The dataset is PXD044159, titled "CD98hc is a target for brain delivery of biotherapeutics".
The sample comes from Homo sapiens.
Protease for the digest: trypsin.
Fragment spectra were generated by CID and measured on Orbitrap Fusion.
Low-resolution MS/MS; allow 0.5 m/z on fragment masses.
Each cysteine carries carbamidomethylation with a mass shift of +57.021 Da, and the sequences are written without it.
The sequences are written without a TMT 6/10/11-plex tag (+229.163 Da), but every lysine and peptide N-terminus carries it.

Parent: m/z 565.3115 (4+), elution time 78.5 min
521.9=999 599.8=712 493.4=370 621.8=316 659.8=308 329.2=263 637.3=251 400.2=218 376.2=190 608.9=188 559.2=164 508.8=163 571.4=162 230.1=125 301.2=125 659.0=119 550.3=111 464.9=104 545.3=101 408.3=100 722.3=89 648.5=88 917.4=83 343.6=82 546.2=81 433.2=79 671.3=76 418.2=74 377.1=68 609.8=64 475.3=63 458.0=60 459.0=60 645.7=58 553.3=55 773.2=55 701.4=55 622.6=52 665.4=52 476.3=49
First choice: VGGEESEVTVGGLEPGRK
ID confidence: very likely
Also possible: -
Chemical formula: C91[13C]8H166N24[15N]2O33
Calculated monoisotopic mass: 2257.2320 Da
Precursor error: -6.7 ppm
Explained intensity: 73%
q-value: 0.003
Source protein: Tenascin-X (TNXB, P22105)
Taxon: Homo sapiens
Neutral mass: 2257.217 Da
Peak identities: {"a1": 301.2, "b1": 329.2, "y4(2+)": 343.6, "y1": 376.2, "y1 13C": 377.1, "y5(2+)": 408.3, "y6(2+)": 464.9, "y7(2+)": 493.4, "b8(2+)": 508.8, "y8(2+)": 521.9, "b9-18(2+)": 550.3, "b9(2+)": 559.2, "y9(2+) or y3-18": 571.4, "b10-18(2+)": 599.8, "b10(2+)": 608.9, "y10(2+)": 621.8, "b11(2+)": 637.3, "y11(2+)": 671.3, "b5": 701.4, "b13(2+)": 722.3, "b7": 917.4}